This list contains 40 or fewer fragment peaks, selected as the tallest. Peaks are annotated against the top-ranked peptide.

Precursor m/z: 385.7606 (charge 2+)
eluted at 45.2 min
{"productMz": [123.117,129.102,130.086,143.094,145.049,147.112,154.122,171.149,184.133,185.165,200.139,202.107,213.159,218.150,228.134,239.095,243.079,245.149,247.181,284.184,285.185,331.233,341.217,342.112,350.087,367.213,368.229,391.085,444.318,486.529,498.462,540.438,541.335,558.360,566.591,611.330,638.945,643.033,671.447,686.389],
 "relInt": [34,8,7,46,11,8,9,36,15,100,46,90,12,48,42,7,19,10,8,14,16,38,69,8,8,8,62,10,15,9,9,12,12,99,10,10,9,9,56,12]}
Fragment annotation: 147.112 -> y1 +K, 218.150 -> y2 +A, 331.233 -> y3 +L, 444.318 -> y4 +L, 558.360 -> y5 +N, 671.447 -> y6 +L, 213.159 -> b2 +VL, 129.102 -> y1-H2O, 130.086 -> y1-NH3, 200.139 -> y2-H2O, 541.335 -> y5-NH3, 185.165 -> a2, 341.217 -> LNL internal
Match: VLNLLAK
Posterior probability: 99%
Mods: none | Elemental formula: C36H67N9O9 | Calculated monoisotopic mass: 769.5062 Da | Mass error: +0.6 ppm | Share of listed intensity explained: 49% | Backbone bonds with an ion: 6 of 6 | Protein match: 2-isopropylmalate synthase (THSYN_23550, A0A2K8UDW6) | Residues: 100-106 | Order taken from the database: none

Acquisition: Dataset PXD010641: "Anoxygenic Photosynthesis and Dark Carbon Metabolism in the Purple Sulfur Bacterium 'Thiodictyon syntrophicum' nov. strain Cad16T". Origin (species): Candidatus Thiodictyon syntrophicum str. Cad16. Purple sulfur bacterium str. Cad16T cultures were incubated in dialysis bags in the Lake Cadagno chemocline for three months. Samples were taken during day (light) and night (dark) to compare the proteome by label-free quantitative proteomics. Conditions of this sample: strain: Cad16T; genome: GCA_002813775.1; material: cells from in situ dialysis bag culture; medium: autotrophic Pfennig's medium II; setting: Lake Cadagno chemocline, in situ. Protein cleavage by trypsin. How were the spectra acquired? On Q Exactive, using HCD.